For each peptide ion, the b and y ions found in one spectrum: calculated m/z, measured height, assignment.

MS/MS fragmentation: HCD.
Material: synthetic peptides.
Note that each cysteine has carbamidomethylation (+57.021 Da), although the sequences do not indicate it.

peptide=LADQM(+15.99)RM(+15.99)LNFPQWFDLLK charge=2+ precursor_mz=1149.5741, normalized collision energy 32
147.11 74 y1
185.13 11 b2
260.20 87 y2
373.28 100 y3
488.31 66 y4
626.79 17 b10++
635.38 71 y5
731.35 25 b6
739.35 18 b12++
821.46 28 y6
832.39 14 b13++
991.47 21 b8
1046.57 84 y8
1076.52 11 b17++
1105.51 35 b9
1193.64 24 y9
1252.58 72 b10
1420.76 11 y11
1477.69 14 b12

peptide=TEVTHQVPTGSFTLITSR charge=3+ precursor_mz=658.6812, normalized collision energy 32
175.12 13 y1
231.10 28 b2
238.65 2 y4++
262.15 6 y2
295.19 1 y5++
330.17 4 b3
345.71 2 y6++
348.67 11 b6++
363.20 38 y3
398.20 5 b7++
431.21 3 b4
446.73 3 b8++
476.28 78 y4
497.25 3 b9++
525.76 3 b10++
568.27 12 b5
569.28 7 b11++
589.37 69 y5
642.81 1 b12++
690.41 100 y6
693.34 4 b13++
696.33 55 b6
749.88 1 b14++
795.40 99 b7
837.48 35 y7
872.47 2 y16++
892.45 1 b8
924.51 14 y8
981.54 33 y9
993.50 3 b9
1050.52 4 b10
1082.58 19 y10
1137.55 9 b11
1179.64 28 y11
1278.71 2 y12
1284.62 2 b12
1385.67 1 b13
1406.76 1 y13

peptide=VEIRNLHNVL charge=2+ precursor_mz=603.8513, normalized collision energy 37
132.10 4 y1
229.12 17 b2
231.17 4 y2
431.75 50 b7++
482.27 3 y4
488.77 80 b8++
498.30 11 b4
538.30 5 b9++
612.35 29 b5
725.43 100 b6
862.49 34 b7
865.50 3 y7
976.53 10 b8
1107.63 3 y9

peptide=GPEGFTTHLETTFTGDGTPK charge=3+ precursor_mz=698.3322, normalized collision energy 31
147.11 8 y1
155.08 100 b2
244.17 94 y2
284.12 37 b3
338.17 2 y7++
341.15 8 b4
345.21 6 y3
402.23 23 y4
411.70 2 y8++
414.19 5 b8++
462.23 2 y9++
470.73 2 b9++
488.21 4 b5
512.75 1 y10++
517.26 7 y5
535.25 6 b10++
574.28 29 y6
577.27 3 y11++
585.77 4 b11++
589.26 1 b6
636.30 2 b12++
675.33 43 y7
690.31 2 b7
702.34 22 y13++
752.87 10 y14++
760.36 1 b14++
803.39 13 y15++
822.40 30 y8
827.37 8 b8
876.93 12 y16++
905.44 52 y17++
923.45 21 y9
940.45 4 b9
969.96 33 y18++
1024.49 29 y10
1069.49 6 b10
1153.54 29 y11
1170.54 3 b11
1266.62 20 y12
1271.59 3 b12
1403.68 5 y13
1418.66 1 b13
1504.73 2 y14